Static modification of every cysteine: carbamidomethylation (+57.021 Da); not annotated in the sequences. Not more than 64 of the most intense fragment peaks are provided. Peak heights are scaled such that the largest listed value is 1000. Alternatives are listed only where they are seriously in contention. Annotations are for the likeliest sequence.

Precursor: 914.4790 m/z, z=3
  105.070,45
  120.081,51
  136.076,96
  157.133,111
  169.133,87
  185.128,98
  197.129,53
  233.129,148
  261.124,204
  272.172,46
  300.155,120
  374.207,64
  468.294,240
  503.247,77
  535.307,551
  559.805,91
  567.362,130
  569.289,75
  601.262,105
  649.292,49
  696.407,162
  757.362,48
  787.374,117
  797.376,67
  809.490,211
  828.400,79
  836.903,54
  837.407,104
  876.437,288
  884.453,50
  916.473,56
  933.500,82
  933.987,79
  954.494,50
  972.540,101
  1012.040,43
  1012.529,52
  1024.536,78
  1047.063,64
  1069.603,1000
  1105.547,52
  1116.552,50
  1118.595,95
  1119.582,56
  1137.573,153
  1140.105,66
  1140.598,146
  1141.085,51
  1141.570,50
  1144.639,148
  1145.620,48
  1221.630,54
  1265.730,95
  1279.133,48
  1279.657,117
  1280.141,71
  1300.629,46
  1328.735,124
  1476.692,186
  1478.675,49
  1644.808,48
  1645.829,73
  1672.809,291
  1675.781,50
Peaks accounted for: Imm-F = 120.081, Imm-Y = 136.076, a2 = 157.133, internal PV-CO = 169.133, b2 = 185.128, internal PV = 197.129, internal PY-CO = 233.129, internal PY = 261.124, y2 = 272.172, b3 = 300.155, internal PYL = 374.207, y4 = 468.294, internal PYLE = 503.247, y9²⁺ = 535.307, y5 = 567.362, internal PGPFSD = 601.262, b5 = 649.292, y6 = 696.407, b14²⁺ = 787.374, y7 = 809.490, b15-NH3²⁺ = 828.400, b15²⁺ = 836.903, b15²⁺ isotope = 837.407, b7 = 876.437, y17²⁺ = 933.500, y8 = 972.540, y19²⁺ = 1047.063, y9 = 1069.603, b20²⁺ = 1137.573, y20²⁺ = 1140.105, y20²⁺ isotope = 1140.598, y21²⁺ = 1221.630, y11 = 1265.730, y22²⁺ = 1279.133, b13 = 1476.692, a15 = 1644.808, b15 = 1672.809
Putative peptide: ALDYWARPGPFSDPVPYLEVPVPR
Assignment confidence: 99%
Mods: none
Monoisotopic mass: 2740.4013 Da
Source protein: Alpha-L-iduronidase (IDUA, P35475)
Protein's organism: Homo sapiens
Precursor neutral mass: 2740.415 Da
Order not shown by the fragments: A1-L2, A6-R7, P8-D13, P21-V22, P23-R24

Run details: Organism of origin: Homo sapiens. Digest: trypsin. Ion dissociation was performed by HCD.